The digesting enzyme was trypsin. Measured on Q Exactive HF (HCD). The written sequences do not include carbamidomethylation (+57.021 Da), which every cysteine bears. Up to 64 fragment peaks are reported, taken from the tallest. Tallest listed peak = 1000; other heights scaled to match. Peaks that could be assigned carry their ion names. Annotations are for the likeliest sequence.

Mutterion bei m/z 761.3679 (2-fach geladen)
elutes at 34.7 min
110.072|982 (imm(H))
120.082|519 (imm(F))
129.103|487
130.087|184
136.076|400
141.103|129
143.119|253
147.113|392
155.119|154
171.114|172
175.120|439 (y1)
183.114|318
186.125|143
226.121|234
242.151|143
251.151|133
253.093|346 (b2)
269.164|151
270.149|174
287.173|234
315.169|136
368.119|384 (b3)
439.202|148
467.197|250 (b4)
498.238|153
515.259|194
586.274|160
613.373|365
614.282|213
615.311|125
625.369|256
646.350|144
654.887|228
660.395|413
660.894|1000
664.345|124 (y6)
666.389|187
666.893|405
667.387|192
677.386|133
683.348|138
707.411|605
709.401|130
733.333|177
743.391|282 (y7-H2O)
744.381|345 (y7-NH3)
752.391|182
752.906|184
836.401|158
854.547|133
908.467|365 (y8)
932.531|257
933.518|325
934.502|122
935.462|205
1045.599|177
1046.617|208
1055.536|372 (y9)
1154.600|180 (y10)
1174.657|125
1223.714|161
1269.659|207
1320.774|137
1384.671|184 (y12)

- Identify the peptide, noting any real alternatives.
  #1 HDDVFFPPSASFR (0.99)

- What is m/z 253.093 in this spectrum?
  The ion b2 gives the peak at m/z 253.093; it corresponds to the first 2 residues (HD), charge 1+.

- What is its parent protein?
  Protein amnionless (AMN, Q9BXJ7), residues 139 to 151.